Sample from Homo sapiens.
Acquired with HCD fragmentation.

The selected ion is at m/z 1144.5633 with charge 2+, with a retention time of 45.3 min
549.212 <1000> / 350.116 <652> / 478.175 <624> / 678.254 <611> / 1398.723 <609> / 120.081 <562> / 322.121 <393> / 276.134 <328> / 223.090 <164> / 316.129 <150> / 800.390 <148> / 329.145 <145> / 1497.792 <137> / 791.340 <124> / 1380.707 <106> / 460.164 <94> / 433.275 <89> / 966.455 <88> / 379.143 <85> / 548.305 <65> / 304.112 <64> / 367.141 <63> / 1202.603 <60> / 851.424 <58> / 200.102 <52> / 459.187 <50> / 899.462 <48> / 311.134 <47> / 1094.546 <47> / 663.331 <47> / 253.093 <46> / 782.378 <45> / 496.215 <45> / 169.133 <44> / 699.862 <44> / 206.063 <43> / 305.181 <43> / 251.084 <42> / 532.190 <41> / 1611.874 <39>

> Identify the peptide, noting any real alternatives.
{"(+42.01)-C(+57.02)FQAEIVPVTTTVHDDKGTK": "very high"}

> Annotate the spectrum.
549.212 b4, 350.116 b2, 478.175 b3, 678.254 b5, 1398.723 y13, 120.081 imm F, 322.121 a2, 276.134 FQ internal, 800.390 y7, 329.145 QAE internal, 1497.792 y14, 791.340 b6, 1380.707 y13-H2O, 460.164 b3-H2O, 433.275 y4, 548.305 y5, 1202.603 y11, 200.102 QA internal, 899.462 y8, 311.134 QAE-H2O internal, 663.331 y6, 253.093 HD internal, 782.378 y7-H2O, 496.215 HDDK internal, 699.862 y13++, 305.181 y3, 532.190 b4-NH3

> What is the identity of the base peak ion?
Peak m/z 549.212 -> b4: the first 4 residues (CFQA), charge 1+.

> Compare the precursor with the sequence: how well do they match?
The calculated m/z is 1144.5650, so the error is -1.5 ppm.

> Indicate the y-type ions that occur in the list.
y3, y4, y5, y6, y7, y8, y11, y13 and y14.

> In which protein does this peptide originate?
3-ketoacyl-CoA thiolase, peroxisomal (ACAA1, P09110), residues 218 to 237.